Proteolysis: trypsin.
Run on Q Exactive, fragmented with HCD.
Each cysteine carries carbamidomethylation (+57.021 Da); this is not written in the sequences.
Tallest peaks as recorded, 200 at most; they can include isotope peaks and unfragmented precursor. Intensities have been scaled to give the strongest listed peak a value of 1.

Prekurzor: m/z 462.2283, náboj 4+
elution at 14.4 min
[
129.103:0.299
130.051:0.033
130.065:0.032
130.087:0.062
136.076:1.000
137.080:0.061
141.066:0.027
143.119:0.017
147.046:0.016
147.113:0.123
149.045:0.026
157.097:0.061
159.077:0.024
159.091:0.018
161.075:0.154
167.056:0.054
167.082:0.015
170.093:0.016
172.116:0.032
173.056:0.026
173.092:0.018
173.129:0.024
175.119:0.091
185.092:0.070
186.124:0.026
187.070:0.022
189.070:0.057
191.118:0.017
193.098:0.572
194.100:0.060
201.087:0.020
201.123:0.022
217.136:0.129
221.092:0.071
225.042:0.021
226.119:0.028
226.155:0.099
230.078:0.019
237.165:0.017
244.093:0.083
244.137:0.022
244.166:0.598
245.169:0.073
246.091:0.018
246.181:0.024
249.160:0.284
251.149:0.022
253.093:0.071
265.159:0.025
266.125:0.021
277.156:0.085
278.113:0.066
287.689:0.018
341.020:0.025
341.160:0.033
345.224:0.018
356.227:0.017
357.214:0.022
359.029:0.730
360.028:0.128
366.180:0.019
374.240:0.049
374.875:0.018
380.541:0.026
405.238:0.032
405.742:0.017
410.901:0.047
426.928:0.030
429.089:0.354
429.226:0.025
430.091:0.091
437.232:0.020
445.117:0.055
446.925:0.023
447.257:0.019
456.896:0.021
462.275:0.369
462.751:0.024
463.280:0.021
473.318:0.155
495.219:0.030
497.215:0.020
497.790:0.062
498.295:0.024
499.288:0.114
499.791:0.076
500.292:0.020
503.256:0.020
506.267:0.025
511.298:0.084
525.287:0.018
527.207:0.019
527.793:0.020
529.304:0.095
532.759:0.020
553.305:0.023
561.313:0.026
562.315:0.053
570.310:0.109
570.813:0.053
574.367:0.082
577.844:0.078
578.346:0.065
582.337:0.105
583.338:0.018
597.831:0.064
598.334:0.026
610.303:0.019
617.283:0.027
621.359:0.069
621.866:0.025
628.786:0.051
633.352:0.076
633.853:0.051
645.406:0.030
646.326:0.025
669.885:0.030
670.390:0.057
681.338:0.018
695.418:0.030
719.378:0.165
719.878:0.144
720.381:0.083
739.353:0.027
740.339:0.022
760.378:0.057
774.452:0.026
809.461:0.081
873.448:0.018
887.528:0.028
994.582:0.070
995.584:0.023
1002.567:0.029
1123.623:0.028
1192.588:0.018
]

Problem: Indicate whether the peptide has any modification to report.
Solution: No reportable modification.

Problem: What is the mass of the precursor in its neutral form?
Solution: Neutral mass: 1844.884 Da; formula: (m/z − 1.00728) × 4.

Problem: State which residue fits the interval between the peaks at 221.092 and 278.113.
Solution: The gap is 57.021, which matches glycine (G), residue mass 57.021.

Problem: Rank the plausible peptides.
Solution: GYGMGDAAEGKNIAHQVK - firm, 99%

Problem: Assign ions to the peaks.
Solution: 129.103 is y1-H2O | 130.087 is y1-NH3 | 136.076 is imm. Y | 137.080 is imm. Y M+1 | 147.113 is y1 | 193.098 is a2 | 194.100 is a2 M+1 | 221.092 is b2 | 244.093 is internal-GDA | 246.091 is internal-GMG | 246.181 is y2 | 278.113 is b3 | 356.227 is y3-H2O | 357.214 is y3-NH3 | 374.240 is y3 | 405.238 is y7++ | 405.742 is y7++ M+1 | 497.790 is y9++ | 498.295 is y9++ M+1 | 511.298 is y4 | 553.305 is y10-H2O++ | 562.315 is y10++ | 582.337 is y5 | 583.338 is y5 M+1 | 597.831 is y11++ | 598.334 is y11++ M+1 | 633.352 is y12++ | 633.853 is y12++ M+1 | 695.418 is y6 | 719.378 is y14++ | 719.878 is y14++ M+1 | 720.381 is y14++ M+2 | 809.461 is y7 | 994.582 is y9 | 995.584 is y9 M+1 | 1123.623 is y10